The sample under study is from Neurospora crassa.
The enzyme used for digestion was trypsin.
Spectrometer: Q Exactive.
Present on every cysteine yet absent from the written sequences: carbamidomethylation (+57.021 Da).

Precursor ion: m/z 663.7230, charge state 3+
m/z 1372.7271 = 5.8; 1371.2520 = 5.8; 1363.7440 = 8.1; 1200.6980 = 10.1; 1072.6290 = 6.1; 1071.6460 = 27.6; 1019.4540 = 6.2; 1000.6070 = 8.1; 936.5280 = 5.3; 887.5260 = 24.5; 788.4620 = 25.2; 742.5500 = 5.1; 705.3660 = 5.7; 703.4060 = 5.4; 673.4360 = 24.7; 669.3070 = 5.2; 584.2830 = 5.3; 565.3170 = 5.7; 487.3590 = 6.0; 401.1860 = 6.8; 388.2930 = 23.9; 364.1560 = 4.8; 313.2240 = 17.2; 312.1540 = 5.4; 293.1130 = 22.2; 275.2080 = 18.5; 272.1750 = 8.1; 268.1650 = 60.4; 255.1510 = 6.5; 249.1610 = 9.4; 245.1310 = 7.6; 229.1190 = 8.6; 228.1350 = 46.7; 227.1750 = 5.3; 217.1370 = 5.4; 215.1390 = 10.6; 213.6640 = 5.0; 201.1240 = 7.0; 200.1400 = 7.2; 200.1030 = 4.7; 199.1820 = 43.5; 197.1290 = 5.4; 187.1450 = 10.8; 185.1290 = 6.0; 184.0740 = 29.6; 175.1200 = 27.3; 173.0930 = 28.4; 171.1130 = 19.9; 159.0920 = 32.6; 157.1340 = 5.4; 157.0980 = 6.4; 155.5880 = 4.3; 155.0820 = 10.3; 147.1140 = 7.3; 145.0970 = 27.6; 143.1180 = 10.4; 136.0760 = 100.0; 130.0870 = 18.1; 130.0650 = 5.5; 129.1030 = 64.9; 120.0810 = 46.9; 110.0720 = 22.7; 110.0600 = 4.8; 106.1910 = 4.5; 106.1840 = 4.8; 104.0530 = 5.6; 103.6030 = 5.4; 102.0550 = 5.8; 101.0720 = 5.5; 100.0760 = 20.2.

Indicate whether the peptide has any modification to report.
Negative.

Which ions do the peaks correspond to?
m/z 136.08: immonium Y
m/z 129.10: y1-H2O
m/z 268.17: b3-H2O
m/z 228.14: IGG internal
m/z 159.09: immonium W
m/z 173.09: b2
m/z 145.10: a2
m/z 1071.65: y9
m/z 788.46: y6
m/z 673.44: y5
m/z 887.53: y7
m/z 388.29: y3
m/z 293.11: YE internal
m/z 171.11: IG internal
m/z 275.21: y2
m/z 130.09: y1-NH3
m/z 187.15: TL-CO internal
m/z 215.14: TL internal
m/z 143.12: IG-CO internal
m/z 155.08: b2-H2O
m/z 1200.70: y10
m/z 1363.74: y11
m/z 1000.61: y8
m/z 147.11: y1
m/z 185.13: AL internal
m/z 487.36: y4
m/z 102.06: immonium E
m/z 197.13: TL-H2O internal
m/z 157.13: AL-CO internal
m/z 227.18: LI internal

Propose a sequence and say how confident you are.
ATLIGGLYEALVDWVIKK
Certainty: fairly confident, 90%

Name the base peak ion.
What appears at m/z 136.0760 is immonium Y, namely the immonium ion of tyrosine.

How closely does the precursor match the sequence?
Calc. m/z 663.7188, error +6.3 ppm.

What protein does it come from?
Chitin synthase A (NCU04350, Q7RX26), residues 317 to 334.